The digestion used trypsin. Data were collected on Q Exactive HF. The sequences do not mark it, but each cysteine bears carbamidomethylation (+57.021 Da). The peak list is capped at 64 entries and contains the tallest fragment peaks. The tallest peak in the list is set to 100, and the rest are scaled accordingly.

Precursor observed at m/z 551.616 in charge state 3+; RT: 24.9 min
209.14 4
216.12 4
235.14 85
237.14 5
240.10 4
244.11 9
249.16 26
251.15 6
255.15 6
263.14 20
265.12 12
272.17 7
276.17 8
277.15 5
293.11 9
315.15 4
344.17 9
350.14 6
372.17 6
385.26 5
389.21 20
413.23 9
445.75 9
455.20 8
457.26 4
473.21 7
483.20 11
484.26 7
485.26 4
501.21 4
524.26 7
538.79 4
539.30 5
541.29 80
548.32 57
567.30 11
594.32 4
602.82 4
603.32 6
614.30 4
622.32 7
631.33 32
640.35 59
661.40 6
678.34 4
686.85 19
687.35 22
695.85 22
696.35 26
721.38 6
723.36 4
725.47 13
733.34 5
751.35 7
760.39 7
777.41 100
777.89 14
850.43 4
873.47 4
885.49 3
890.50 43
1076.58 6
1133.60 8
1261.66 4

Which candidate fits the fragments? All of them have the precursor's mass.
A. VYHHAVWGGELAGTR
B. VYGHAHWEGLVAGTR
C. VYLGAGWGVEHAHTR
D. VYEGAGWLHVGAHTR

VYEGAGWLHVGAHTR, choice D. Looking at matched b and y ions, we get 4 for A, 3 for B, 5 for C and 18 for D.

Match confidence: 99%
Peaks accounted for: HV-CO internal 209.14; a2 235.14; HV internal 237.14; GW internal 244.11; LH internal 251.15; b2 263.14; YE-CO internal 265.12; y2 276.17; YE internal 293.11; AGW internal 315.15; YEG internal 350.14; GAGW internal 372.17; y7^2 389.21; y3 413.23; y8^2 445.75; y4 484.26; y5-NH3 524.26; y9^2 538.79; y9^2 iso1 539.30; y5 541.29; y10^2 567.30; y11^2 602.82; y11^2 iso1 603.32; y12^2 631.33; y6 640.35; y13-H2O^2 686.85; y13-H2O^2 iso1 687.35; y13^2 695.85; y13^2 iso1 696.35; y7-NH3 760.39; y7 777.41; y8-NH3 873.47; y8 890.50; y9 1076.58; y10 1133.60; y12 1261.66